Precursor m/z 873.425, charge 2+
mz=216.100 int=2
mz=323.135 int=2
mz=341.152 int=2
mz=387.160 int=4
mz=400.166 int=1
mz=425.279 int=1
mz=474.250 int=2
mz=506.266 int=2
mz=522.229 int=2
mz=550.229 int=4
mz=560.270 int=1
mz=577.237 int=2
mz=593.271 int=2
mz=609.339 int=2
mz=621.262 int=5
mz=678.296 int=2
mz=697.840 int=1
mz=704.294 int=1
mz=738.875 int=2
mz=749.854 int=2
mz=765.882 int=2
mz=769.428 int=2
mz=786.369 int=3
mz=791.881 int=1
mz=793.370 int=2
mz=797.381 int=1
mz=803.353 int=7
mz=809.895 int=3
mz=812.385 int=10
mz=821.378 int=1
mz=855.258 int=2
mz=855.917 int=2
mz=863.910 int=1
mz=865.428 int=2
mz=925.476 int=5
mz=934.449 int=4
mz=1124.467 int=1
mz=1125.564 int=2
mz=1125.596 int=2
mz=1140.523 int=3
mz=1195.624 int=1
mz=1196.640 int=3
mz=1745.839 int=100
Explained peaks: b2 = 216.100 | b4 = 387.160 | y4 = 474.250 | a5 = 522.229 | b5 = 550.229 | a6 = 593.271 | b6 = 621.262 | b7-H2O = 704.294 | b14 2+ = 749.854 | y14 2+ = 765.882 | b8-H2O = 803.353 | y7 = 812.385 | b8 = 821.378 | y8 = 925.476 | b9 = 934.449 | y10 = 1125.596 | b11-H2O = 1140.523 | y11 = 1196.640 | prec = 1745.839
Top hit: (cam)-ASGNYATVISHNPETK (likely)

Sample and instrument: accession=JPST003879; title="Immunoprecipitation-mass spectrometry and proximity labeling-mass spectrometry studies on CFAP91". Species of origin: Mus musculus. Proteins were cut into peptides with trypsin.